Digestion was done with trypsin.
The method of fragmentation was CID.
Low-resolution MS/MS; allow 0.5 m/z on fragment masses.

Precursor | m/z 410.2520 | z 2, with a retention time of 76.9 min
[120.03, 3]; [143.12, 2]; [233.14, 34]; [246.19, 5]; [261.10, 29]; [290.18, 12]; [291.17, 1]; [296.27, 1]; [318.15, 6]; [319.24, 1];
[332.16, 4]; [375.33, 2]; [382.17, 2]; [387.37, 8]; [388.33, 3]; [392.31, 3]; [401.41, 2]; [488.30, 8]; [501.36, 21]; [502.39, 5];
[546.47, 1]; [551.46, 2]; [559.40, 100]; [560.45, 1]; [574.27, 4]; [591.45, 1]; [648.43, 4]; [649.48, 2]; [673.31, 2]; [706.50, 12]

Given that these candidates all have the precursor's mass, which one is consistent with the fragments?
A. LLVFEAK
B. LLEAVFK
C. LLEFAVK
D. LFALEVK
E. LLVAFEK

It's D: LFALEVK.

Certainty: 99%
Assignments:
120.03 imm(F)
233.14 a2
246.19 y2
261.10 b2
332.16 b3
488.30 y4
559.40 y5
560.45 y5 isotope
574.27 b5
706.50 y6